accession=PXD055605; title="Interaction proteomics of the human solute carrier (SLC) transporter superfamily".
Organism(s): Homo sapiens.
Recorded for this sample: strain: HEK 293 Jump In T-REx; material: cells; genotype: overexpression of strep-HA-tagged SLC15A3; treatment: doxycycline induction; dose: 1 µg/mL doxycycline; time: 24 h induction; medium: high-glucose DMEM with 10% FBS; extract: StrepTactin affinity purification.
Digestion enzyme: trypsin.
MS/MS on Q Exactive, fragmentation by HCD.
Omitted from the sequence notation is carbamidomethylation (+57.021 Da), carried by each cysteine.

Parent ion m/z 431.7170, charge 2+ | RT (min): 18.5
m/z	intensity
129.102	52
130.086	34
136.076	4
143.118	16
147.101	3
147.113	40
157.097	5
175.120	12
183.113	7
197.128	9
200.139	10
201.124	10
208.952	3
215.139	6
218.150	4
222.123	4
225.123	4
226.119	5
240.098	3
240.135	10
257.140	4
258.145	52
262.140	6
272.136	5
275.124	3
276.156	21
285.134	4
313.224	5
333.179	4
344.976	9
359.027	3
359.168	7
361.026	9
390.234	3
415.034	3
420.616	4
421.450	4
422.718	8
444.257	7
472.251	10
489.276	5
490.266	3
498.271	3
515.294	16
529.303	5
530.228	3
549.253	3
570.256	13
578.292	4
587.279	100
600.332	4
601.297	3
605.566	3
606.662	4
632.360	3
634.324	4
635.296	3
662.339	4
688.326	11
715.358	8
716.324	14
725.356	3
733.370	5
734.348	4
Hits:
  RDSIDEK, fairly high
Chemical formula: C34H59N11O15
Monoisotopic mass: 861.4192 Da
Precursor error: +0.3 ppm
Explained intensity: 60%
Bond coverage: 5 of 6
Stretches of unproven order: R1-D2
Identified fragments:
129.102  y1-H2O
130.086  y1-NH3
147.113  y1
183.113  int SI-H2O
201.124  int SI
258.145  y2-H2O
272.136  b2
276.156  y2
285.134  b5-H2O++
359.168  b3
444.257  a4
472.251  b4
570.256  b5-NH3
587.279  b5
688.326  a6
716.324  b6